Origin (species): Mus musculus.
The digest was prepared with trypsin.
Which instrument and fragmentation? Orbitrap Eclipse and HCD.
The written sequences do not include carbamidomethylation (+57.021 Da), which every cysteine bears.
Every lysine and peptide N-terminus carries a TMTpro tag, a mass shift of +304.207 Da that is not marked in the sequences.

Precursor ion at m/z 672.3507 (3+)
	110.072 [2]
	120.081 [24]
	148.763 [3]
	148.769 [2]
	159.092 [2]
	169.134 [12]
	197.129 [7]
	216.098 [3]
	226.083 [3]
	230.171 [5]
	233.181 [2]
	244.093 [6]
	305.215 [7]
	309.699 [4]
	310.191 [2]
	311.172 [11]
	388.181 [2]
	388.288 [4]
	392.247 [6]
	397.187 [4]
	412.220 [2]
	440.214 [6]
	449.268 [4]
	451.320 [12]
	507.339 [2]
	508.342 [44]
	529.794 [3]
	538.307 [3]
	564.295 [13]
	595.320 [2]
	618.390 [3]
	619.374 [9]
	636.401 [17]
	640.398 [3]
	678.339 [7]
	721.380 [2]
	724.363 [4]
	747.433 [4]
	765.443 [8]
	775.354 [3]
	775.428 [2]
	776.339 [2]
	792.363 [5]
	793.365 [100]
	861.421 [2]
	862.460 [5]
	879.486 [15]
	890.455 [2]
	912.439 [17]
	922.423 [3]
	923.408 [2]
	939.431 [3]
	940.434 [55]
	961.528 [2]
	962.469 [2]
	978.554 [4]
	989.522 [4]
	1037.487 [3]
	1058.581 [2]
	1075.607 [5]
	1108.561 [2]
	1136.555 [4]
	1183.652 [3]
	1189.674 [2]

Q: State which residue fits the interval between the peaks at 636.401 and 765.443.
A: With a residue mass of 129.043, glutamate (E) matches the gap of 129.042.

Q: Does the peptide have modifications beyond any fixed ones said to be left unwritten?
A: No, none.

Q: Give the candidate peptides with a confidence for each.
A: SGDNDFPVNEQGK
Probability: 0.99

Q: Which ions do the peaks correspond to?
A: imm F = 120.081, int. PV-CO = 169.134, int. PV = 197.129, int. NE-CO = 216.098, int. NE-H2O = 226.083, int. NE = 244.093, cleaved tag = 305.215, y3-NH3++ = 310.191, int. PVN = 311.172, b1+ = 392.247, int. PVNE = 440.214, b2+ = 449.268, y1+ = 451.320, y2+ = 508.342, y7-NH3++ = 529.794, y7++ = 538.307, b3+ = 564.295, y3-H2O+ = 618.390, y3-NH3+ = 619.374, y3+ = 636.401, b4+ = 678.339, y4-H2O+ = 747.433, y4+ = 765.443, b5-H2O+ = 775.354, b5-NH3+ = 776.339, b5+ = 793.365, y5-NH3+ = 862.460, y5+ = 879.486, a6+ = 912.439, b6-H2O+ = 922.423, b6-NH3+ = 923.408, b6+ = 940.434, y6-NH3+ = 961.528, y6+ = 978.554, b7+ = 1037.487, y7-NH3+ = 1058.581, y7+ = 1075.607, a8+ = 1108.561, b8+ = 1136.555